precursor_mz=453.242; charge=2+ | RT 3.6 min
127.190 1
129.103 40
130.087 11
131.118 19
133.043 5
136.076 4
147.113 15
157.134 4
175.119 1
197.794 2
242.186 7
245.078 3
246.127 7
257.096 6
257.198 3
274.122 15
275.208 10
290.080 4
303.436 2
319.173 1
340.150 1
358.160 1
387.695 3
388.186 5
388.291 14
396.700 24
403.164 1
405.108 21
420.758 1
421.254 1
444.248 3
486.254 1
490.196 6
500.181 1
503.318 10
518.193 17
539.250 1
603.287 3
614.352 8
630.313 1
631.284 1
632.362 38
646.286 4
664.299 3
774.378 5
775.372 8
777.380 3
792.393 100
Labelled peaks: y1 147.113, y2 275.208, y3 388.291, y4 503.318, y5 632.362, y6 792.393, y6^2+ 396.700, b2 274.122, b3 403.164, b4 518.193, y1-H2O 129.103, y1-NH3 130.087, y2-H2O 257.198, y5-H2O 614.352, y6-H2O 774.378, y6-NH3 775.372, y6-H2O^2+ 387.695, y6-NH3^2+ 388.186, b4-H2O 500.181, a2 246.127, a4 490.196, internal LK 242.186, internal ED 245.078, internal C(cam)E 290.080, internal EDL-H2O 340.150, internal EDL 358.160, internal C(cam)ED 405.108, internal EDLK 486.254, Imm-C(cam) 133.043
Sequence: IC(cam)EDLKK
How sure: 0.99
Mods: carbamidomethylation on C2 | Cleavages seen: 6 of 6 | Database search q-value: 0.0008 | Measured neutral mass: 904.469 Da | Order not fixed by the main ion series: none

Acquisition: Protease for the digest: trypsin. Precursor fragmentation: HCD.